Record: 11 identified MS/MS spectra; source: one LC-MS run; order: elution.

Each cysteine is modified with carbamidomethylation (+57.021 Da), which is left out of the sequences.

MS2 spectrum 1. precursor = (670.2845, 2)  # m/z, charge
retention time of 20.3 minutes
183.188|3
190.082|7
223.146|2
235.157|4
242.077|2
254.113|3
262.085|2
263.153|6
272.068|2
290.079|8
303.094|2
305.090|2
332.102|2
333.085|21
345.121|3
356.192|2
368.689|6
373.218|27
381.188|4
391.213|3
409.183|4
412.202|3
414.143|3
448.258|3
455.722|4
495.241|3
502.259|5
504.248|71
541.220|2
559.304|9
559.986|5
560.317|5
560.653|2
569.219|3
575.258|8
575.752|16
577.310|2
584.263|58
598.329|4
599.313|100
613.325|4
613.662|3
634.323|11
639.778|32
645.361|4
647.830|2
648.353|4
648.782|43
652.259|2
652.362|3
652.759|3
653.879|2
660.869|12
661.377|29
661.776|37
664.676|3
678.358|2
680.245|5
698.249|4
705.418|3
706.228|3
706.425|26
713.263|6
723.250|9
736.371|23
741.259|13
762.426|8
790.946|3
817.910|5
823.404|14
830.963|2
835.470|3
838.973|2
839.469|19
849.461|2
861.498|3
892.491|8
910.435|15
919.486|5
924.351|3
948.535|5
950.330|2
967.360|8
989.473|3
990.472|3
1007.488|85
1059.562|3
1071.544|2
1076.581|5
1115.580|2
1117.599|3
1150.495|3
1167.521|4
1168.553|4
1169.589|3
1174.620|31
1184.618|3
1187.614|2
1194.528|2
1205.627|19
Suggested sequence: (carb)-ECPSSHPEPTR (99%)
Modified residues: carbamylation on the N-terminus
Organism: Homo sapiens
Interpreted peaks: y5 599.31 | y9 1007.49 | y9 2+ 504.25 | y10 2+ 584.26 | precursor-NH3 2+ 661.78 | y3 373.22 | y6 736.37 | b2 333.09 | y10-NH3 2+ 575.75 | y8 910.44 | y7 823.40 | b6 741.26 | b6-H2O 723.25 | b8 967.36 | y10-H2O 2+ 575.26 | y6 2+ 368.69 | a6 713.26 | y4 502.26 | y8 2+ 455.72 | y10 1167.52 | internal PSSH 409.18 | y9-H2O 2+ 495.24 | y7 2+ 412.20 | internal CPS 345.12 | y10-NH3 1150.50 | y9-H2O 989.47 | y3-NH3 356.19 | a2 305.09

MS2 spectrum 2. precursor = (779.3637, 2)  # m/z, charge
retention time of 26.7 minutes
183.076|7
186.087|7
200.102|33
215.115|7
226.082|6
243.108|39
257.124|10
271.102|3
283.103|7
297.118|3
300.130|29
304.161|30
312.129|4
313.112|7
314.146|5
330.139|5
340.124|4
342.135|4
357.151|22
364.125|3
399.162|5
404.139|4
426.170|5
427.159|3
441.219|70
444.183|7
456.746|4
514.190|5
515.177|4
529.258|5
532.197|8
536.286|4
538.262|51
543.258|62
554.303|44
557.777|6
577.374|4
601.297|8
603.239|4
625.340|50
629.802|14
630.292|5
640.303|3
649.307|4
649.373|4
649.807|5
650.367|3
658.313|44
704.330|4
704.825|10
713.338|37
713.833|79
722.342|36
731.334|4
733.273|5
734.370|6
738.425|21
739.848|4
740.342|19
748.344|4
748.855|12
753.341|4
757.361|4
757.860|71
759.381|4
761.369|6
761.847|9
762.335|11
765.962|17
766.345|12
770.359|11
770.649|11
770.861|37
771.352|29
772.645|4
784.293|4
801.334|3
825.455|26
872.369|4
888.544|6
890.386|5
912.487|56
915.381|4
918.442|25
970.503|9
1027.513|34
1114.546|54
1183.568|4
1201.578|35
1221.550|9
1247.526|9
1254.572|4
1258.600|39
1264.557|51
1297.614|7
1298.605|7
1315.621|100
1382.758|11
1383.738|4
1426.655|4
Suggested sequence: (carb)-AQGGSSDSSLALHER (99%)
Modified residues: carbamylation on the N-terminus
Organism: Homo sapiens
Interpreted peaks: y13 1315.62 | y14-NH3 2+ 713.83 | y3 441.22 | y8 912.49 | y10 1114.55 | y5 625.34 | y4 554.30 | y13 2+ 658.31 | b2 243.11 | y12 1258.60 | y14-H2O 2+ 713.34 | y14 2+ 722.34 | y11 1201.58 | y9 1027.51 | y2 304.16 | b3 300.13 | y7 825.46 | b4 357.15 | y6 738.43 | y12 2+ 629.80 | precursor-H2O 2+ 770.36 | y11 2+ 601.30 | b3-NH3 283.10 | a2 215.12 | y13-NH3 1298.61 | y13-H2O 1297.61 | internal QG 186.09 | b5 444.18 | b2-NH3 226.08 | y10 2+ 557.78 | internal QGGS 330.14 | b6-NH3 514.19 | b5-H2O 426.17 | b8 733.27 | y13-H2O 2+ isotope 649.81 | y14-NH3 1426.66 | b13 1254.57 | y8 2+ 456.75 | b4-NH3 340.12 | y13-H2O 2+ 649.31 | b10-H2O 915.38 | y11-H2O 1183.57 | b5-NH3 427.16

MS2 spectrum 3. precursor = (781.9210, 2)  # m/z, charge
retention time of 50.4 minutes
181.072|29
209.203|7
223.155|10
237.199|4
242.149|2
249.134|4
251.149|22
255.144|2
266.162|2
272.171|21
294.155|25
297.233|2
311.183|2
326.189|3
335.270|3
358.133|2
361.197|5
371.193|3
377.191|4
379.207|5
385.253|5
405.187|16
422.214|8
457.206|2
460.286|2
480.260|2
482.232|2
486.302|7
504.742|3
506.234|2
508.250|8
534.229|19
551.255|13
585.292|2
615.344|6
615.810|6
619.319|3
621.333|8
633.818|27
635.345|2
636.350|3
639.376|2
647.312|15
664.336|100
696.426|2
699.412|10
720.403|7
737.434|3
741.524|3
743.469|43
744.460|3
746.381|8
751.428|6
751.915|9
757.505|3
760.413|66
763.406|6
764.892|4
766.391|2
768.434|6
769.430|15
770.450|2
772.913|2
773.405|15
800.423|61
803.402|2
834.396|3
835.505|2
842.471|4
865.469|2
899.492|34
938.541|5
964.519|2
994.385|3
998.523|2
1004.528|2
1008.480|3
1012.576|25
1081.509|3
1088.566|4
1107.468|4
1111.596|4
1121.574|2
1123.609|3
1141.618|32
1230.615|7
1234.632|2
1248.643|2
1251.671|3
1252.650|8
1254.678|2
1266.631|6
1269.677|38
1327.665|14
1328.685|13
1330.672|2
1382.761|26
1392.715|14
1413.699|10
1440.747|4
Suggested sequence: (carb)-HLQELVGQETLPR (99%)
Modified residues: carbamylation on the N-terminus
Organism: Homo sapiens
Interpreted peaks: b5 664.34 | y7 800.42 | y11 1269.68 | y8 899.49 | y10 1141.62 | b1 181.07 | y12 1382.76 | b2 294.16 | y9 1012.58 | y2 272.17 | b4-NH3 534.23 | b3-NH3 405.19 | precursor-NH3 2+ 773.41 | b5-NH3 647.31 | b4 551.26 | b6-NH3 746.38 | b3 422.21 | y11-NH3 1252.65 | y4 486.30 | y5 615.34 | b6 763.41 | y3 385.25 | y10-H2O 1123.61 | internal LQE 371.19 | y11-H2O 1251.67 | b7-NH3 803.40 | precursor-H2O 2+ 772.91 | y2-NH3 255.14 | a2 266.16 | internal LQ 242.15 | y11 2+ 635.35

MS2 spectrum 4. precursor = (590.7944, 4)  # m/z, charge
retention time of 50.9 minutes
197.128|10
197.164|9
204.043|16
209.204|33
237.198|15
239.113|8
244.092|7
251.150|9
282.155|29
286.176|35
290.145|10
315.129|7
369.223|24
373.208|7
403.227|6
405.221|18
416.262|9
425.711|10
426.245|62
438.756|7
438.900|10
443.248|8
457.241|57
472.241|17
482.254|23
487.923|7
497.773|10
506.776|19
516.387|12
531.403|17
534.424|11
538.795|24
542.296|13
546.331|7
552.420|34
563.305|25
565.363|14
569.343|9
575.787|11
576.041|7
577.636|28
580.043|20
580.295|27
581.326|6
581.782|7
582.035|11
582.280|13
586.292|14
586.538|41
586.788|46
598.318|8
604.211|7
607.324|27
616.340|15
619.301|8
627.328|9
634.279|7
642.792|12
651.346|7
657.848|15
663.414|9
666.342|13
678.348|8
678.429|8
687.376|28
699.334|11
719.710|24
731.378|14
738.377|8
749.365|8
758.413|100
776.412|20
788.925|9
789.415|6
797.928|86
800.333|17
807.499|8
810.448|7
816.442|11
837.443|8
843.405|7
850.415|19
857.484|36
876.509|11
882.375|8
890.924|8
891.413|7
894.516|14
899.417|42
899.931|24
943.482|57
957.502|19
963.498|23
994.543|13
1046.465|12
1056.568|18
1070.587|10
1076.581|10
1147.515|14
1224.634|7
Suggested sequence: (carb)-CEDRPVVFTHLLTADHGPPR (99%)
Modified residues: carbamylation on the N-terminus
Organism: Homo sapiens
Interpreted peaks: y4 426.25 | precursor-NH3 4+ isotope 586.79 | precursor-NH3 4+ 586.54 | internal LTA 286.18 | y5 2+ 282.16 | y11 2+ 607.32 | y5 563.31 | y3 369.22 | y10 2+ 538.80 | y19 3+ 719.71 | y9 963.50 | y9 2+ 482.25 | y8 850.42 | y11 3+ 405.22 | b6 800.33 | b1 204.04 | y12 2+ 657.85 | precursor-H2O 4+ 586.29 | b9 1147.52 | y13 2+ 731.38 | b8 1046.47 | b10 2+ 642.79 | b11 2+ 699.33 | y12 3+ 438.90 | y8 2+ 425.71 | y10 1076.58 | b7-NH3 882.38 | b15-NH3 2+ 890.92 | y11-H2O 2+ 598.32 | y7 749.37 | b10-NH3 2+ 634.28 | b4 604.21 | y13 3+ 487.92

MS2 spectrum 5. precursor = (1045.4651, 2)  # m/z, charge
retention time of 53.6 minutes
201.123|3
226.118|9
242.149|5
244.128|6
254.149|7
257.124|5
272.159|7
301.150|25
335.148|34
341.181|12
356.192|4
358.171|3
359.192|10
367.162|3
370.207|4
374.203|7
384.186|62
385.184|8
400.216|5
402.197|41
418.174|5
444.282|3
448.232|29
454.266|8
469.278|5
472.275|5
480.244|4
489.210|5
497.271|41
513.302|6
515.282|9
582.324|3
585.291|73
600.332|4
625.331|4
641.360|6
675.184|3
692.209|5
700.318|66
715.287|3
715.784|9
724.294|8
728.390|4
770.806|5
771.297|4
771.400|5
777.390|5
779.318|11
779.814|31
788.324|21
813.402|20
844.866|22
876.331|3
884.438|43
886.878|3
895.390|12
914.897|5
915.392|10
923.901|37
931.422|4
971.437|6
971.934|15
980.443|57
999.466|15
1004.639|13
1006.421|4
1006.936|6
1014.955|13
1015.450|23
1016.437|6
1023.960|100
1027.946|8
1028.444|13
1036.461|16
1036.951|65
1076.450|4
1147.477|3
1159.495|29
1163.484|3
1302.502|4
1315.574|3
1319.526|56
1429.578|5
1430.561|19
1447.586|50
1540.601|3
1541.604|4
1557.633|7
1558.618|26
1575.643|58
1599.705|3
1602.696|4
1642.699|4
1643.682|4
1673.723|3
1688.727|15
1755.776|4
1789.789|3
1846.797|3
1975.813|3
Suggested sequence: (carb)-SLGTIQQCCDAIDHLCR (99%)
Modified residues: carbamylation on the N-terminus
Organism: Homo sapiens
Interpreted peaks: y4 585.29 | y5 700.32 | precursor-NH3 2+ 1036.95 | b4-H2O 384.19 | y12 1575.64 | y16 2+ 980.44 | y10 1319.53 | y11 1447.59 | y7 884.44 | b4 402.20 | b5-H2O 497.27 | y15 2+ 923.90 | y2 335.15 | y12-NH3 2+ 779.81 | y9 1159.50 | y3 448.23 | y12-NH3 1558.62 | b3 301.15 | y13 2+ 844.87 | y12 2+ 788.32 | y6 813.40 | y11-NH3 1430.56 | precursor-H2O 2+ 1036.46 | y8 999.47 | y13 1688.73 | y16-NH3 2+ 971.93 | y14 2+ 895.39 | y12-H2O 2+ 779.32 | y15-NH3 2+ 915.39 | b2-H2O 226.12 | b5 515.28 | y11-NH3 2+ 715.78 | y11 2+ 724.29 | internal LGT 272.16 | y12-H2O 1557.63 | a4 374.20 | internal LGT-H2O 254.15 | b2 244.13 | y16-H2O 2+ 971.44 | internal GTIQ 400.22 | internal IQ 242.15 | internal QQ 257.12 | y11-H2O 1429.58 | y15-H2O 2+ 914.90 | b7 771.40 | b14 1642.70 | b15 1755.78 | y10-NH3 1302.50 | internal IQQ 370.21 | b6-H2O 625.33 | b8 931.42 | y15 1846.80 | y11-H2O 2+ 715.29 | y14-NH3 2+ 886.88

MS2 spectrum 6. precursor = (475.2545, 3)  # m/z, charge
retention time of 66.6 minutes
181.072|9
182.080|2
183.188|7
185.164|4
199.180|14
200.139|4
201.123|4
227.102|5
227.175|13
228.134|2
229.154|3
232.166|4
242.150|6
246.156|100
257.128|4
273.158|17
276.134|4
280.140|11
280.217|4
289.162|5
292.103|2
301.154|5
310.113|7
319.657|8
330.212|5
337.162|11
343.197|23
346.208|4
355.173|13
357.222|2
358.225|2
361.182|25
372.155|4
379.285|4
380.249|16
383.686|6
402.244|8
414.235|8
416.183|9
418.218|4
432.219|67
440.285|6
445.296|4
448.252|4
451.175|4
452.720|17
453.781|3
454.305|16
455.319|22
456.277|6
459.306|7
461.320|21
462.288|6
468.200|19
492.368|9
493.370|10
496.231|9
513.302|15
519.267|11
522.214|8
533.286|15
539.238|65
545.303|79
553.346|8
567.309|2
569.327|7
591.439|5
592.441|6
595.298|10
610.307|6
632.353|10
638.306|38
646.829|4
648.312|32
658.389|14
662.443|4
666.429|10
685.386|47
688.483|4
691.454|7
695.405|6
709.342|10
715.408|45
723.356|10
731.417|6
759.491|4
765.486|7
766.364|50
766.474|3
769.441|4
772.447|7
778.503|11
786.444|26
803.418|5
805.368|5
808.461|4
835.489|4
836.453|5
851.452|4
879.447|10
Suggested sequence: (carb)-HVGMAVAGLLADAR (99%)
Modified residues: carbamylation on the N-terminus
Organism: Homo sapiens
Interpreted peaks: y2 246.16 | y5 545.30 | y4 432.22 | b5 539.24 | b8 766.36 | y7 715.41 | b6 638.31 | y8 786.44 | y3 361.18 | b4 468.20 | y5 2+ 273.16 | internal LL-CO 199.18 | y6 658.39 | internal LL 227.18 | b7 2+ 355.17 | b2 280.14 | b3 337.16 | b7 709.34 | b9 879.45 | b1 181.07 | b6 2+ 319.66 | b8 2+ 383.69 | a6 610.31 | internal AVA 242.15 | a9 851.45 | internal VAG 228.13

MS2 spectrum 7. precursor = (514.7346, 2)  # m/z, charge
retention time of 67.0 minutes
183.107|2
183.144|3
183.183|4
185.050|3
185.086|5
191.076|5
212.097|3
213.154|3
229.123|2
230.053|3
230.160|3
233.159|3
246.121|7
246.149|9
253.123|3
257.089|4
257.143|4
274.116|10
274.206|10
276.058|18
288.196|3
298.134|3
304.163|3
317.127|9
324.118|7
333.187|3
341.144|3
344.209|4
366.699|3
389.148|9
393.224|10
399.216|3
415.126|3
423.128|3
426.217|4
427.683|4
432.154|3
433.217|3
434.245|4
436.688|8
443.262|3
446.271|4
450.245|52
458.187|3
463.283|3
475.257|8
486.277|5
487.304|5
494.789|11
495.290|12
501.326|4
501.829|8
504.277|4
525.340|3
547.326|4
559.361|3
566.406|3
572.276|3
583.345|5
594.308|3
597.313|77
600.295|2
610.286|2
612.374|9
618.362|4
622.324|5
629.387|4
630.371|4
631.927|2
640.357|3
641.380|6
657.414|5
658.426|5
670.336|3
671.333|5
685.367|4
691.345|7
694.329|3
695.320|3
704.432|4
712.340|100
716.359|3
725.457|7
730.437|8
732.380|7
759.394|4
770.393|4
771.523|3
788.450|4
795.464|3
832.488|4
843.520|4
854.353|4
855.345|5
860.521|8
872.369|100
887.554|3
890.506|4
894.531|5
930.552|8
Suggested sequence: (carb)-LCDFGFAR (99%)
Modified residues: carbamylation on the N-terminus
Interpreted peaks: y7 872.37 | y6 712.34 | y5 597.31 | y4 450.25 | y3 393.22 | b2 317.13 | y7 2+ 436.69 | y7-NH3 855.35 | y7-H2O 2+ 427.68 | b7 854.35 | b3 432.15 | y6-NH3 695.32 | y4-NH3 433.22 | y6-H2O 694.33

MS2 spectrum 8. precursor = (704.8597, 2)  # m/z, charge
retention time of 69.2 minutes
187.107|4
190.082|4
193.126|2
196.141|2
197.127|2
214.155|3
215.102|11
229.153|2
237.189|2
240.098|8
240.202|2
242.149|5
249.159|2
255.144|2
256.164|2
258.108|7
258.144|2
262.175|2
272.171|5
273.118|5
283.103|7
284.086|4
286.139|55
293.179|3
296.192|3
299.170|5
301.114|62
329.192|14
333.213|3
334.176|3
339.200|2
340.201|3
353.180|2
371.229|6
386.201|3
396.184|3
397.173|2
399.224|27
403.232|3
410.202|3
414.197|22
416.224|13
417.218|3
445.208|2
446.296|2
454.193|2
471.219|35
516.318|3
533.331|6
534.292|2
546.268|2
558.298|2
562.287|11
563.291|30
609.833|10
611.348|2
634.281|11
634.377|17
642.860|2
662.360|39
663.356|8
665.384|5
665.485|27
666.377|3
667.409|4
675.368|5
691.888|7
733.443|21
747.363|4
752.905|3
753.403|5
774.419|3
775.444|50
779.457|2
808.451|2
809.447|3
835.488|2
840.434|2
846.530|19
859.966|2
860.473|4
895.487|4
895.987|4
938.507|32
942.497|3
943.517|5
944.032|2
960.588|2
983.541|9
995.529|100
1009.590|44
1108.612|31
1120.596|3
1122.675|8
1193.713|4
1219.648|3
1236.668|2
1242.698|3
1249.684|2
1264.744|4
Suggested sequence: (carb)-EQLGYIVFSGPR (99%)
Modified residues: carbamylation on the N-terminus
Organism: Homo sapiens
Interpreted peaks: y9 995.53 | b2 301.11 | y7 775.44 | y6 662.36 | b4 471.22 | y8 938.51 | y10 1108.61 | y5 563.29 | b3 414.20 | y3 329.19 | y4 416.22 | b5 634.28 | y11-H2O 2+ 609.83 | b2-H2O 283.10 | a2 273.12 | internal QLG 299.17 | y2 272.17 | internal QL 242.15 | b6 747.36 | b2-NH3 284.09 | y11-NH3 1219.65 | internal QL-CO 214.16 | a3 386.20 | internal LGY 334.18 | b3-H2O 396.18 | y11 1236.67 | b4-NH3 454.19 | y5-NH3 546.27 | y2-NH3 255.14 | b3-NH3 397.17

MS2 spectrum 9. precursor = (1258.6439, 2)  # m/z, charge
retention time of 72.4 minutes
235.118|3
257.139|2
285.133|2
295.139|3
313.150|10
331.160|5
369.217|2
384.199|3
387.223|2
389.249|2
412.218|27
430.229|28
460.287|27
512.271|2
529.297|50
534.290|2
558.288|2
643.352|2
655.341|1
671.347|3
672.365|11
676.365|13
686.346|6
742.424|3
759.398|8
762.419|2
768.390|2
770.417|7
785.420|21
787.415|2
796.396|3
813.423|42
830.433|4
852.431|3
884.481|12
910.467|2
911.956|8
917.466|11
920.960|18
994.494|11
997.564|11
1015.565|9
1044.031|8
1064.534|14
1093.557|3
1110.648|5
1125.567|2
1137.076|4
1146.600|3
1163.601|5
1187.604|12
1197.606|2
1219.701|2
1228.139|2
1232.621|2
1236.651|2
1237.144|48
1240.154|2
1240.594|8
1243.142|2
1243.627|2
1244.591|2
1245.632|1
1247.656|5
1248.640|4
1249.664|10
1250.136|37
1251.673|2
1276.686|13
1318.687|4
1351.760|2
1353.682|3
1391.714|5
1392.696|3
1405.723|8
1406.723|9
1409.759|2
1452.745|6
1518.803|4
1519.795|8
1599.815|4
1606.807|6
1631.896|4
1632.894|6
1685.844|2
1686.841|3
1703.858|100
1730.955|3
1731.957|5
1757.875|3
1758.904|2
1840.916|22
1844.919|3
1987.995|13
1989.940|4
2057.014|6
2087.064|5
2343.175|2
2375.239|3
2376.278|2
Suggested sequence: (carb)-VTSVVFHPSQDLVFSASPDATIR (99%)
Modified residues: carbamylation on the N-terminus
Organism: Homo sapiens
Interpreted peaks: y16 1703.86 | b5 529.30 | b7 813.42 | precursor-NH3 2+ 1250.14 | b4 430.23 | b4-H2O 412.22 | y4 460.29 | y17 1840.92 | y17 2+ 920.96 | y10 1064.53 | b6 676.37 | y18 1988.00 | y12 1276.69 | y22 2+ 1187.60 | y6 672.37 | y9 917.47 | y18 2+ 994.49 | b3-H2O 313.15 | y7 759.40 | y19 2+ 1044.03 | b11 1240.59 | y17-H2O 2+ 911.96 | y15 1606.81 | b13 1452.75 | y19 2087.06 | y11 1163.60 | y13 1391.71 | b3 331.16 | b14 1599.82 | y21 2+ 1137.08 | y8 830.43 | y16 2+ 852.43 | b15 1686.84 | b17 1844.92 | internal HP 235.12 | b12 1353.68 | internal VFH 384.20 | y20 2+ 1093.56 | b16 1757.88 | internal FH 285.13 | y3 389.25 | internal FH-CO 257.14 | b8 910.47 | b10 1125.57 | y16-H2O 1685.84 | y5-NH3 558.29 | internal TSVV 387.22 | y6-NH3 655.34

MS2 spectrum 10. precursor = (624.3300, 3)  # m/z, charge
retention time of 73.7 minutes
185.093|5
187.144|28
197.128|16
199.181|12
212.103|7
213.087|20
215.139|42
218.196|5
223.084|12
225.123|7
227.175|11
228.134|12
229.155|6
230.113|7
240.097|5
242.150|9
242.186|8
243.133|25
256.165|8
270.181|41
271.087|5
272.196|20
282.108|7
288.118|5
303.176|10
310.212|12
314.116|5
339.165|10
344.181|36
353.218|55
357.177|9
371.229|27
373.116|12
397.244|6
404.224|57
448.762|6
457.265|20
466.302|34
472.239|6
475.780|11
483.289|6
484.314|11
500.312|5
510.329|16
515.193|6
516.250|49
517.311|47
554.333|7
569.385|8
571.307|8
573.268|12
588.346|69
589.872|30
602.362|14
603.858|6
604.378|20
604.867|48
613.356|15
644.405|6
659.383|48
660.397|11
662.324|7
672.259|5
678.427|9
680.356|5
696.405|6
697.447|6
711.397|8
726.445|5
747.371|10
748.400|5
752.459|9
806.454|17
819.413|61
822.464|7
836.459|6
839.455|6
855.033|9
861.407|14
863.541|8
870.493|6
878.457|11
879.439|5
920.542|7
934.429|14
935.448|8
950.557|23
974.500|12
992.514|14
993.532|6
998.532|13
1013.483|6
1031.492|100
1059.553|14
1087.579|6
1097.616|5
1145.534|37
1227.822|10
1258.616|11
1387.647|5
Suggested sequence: (carb)-LITIEINPDCAAITQR (99%)
Modified residues: carbamylation on the N-terminus
Organism: Homo sapiens
Interpreted peaks: y9 1031.49 | y5 588.35 | y7 819.41 | y3 404.22 | b3-H2O 353.22 | y9 2+ 516.25 | y6 659.38 | y4 517.31 | internal IT 215.14 | b2 270.18 | y10 1145.53 | internal TIE 344.18 | b4-H2O 466.30 | internal IT-CO 187.14 | b3 371.23 | internal IE 243.13 | internal ITIE 457.27 | internal PD 213.09 | internal IT-H2O 197.13 | b5 613.36 | y8 934.43 | internal IN 228.13 | y10 2+ 573.27 | internal PDC 373.12 | b4 484.31 | y11 1258.62 | internal EIN-H2O 339.17 | y2 303.18 | internal EIN 357.18 | internal AAI 256.17 | a2 242.19 | internal IE-H2O 225.12 | internal NP 212.10 | internal TQ 230.11 | b7-H2O 822.46 | internal PDCAA 515.19 | y9-H2O 1013.48 | y12 1387.65 | b6 726.45 | internal PD-CO 185.09

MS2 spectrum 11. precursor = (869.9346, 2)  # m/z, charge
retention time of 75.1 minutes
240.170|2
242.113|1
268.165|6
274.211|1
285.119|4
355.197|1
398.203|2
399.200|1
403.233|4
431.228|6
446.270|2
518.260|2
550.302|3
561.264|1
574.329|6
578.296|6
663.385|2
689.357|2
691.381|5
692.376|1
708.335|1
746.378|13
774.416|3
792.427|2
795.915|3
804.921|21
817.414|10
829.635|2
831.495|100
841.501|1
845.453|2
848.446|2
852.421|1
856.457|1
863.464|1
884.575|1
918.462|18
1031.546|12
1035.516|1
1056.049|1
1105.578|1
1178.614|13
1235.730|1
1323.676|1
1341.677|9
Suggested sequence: (carb)-SPGLYFLTAGDQGTLR (90%)
Modified residues: carbamylation on the N-terminus
Organism: Homo sapiens
Interpreted peaks: y15 2+ 804.92 | y9 918.46 | y11 1178.61 | y7 746.38 | y10 1031.55 | y8 817.41 | y12 1341.68 | internal PGL 268.17 | internal PGLYF 578.30 | internal PGLY 431.23 | y5 574.33 | internal PGLYFL 691.38 | b3 285.12 | y15-H2O 2+ 795.92 | b4 398.20 | y6 689.36 | y4 446.27 | y12-H2O 1323.68 | b5 561.26 | b6 708.34

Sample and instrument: organism=Homo sapiens. Digestion of the proteins employed trypsin. Peptides were fragmented with HCD.